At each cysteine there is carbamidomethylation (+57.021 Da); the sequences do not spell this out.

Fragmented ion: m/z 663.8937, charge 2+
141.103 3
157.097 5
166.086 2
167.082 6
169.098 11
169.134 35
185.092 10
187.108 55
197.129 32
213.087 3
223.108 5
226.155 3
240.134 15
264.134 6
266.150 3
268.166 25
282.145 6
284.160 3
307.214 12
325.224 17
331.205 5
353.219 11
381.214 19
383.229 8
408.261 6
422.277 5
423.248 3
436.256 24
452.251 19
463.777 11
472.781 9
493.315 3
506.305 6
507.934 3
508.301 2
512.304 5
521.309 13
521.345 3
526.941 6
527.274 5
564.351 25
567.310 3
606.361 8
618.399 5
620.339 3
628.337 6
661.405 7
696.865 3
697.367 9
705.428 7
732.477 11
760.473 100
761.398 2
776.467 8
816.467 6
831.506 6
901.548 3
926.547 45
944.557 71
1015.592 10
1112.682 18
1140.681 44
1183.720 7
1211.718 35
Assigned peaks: 187.108: y2 +AP, 383.229: y4 +PV, 567.310: y6 +PS, 226.155: b2 +KP, 325.224: b3 +V, 422.277: b4 +P, 493.315: b5 +A, 564.351: b6 +A, 661.405: b7 +P, 331.205: b7(2+), 760.473: b8 +V, 944.557: b10 +PS, 472.781: b10(2+), 521.309: b11(2+) +P, 1140.681: b12 +V, 1211.718: b13 +A, 606.361: b13(2+), 169.098: y2-H2O, 268.166: y3-H2O, 452.251: y5-H2O, 816.467: y9-H2O, 307.214: b3-H2O, 926.547: b10-H2O, 463.777: b10-H2O(2+), 512.304: b11-H2O(2+), 732.477: a8, 1112.682: a12, 1183.720: a13, 157.097: int(PS-CO), 167.082: int(PS-H2O), 169.134: int(PV-CO), 185.092: int(PS), 197.129: int(PV), 240.134: int(PAA), 264.134: int(PSP-H2O), 266.150: int(VPS-H2O), 282.145: int(PSP), 284.160: int(VPS), 381.214: int(PVPS), 436.256: int(PVPAA)
Sequence: KPVPAAPVPSPVAP (prob. 0.99)
Elemental formula: C63H103N15O16
Backbone bonds with an ion: 11 of 13
Residues whose order the peaks leave open: K1-P2, P9-S10

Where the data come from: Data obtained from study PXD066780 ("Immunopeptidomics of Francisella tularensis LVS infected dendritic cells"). Take into account that no protease digestion was applied to these peptides. Source instrument: Q Exactive.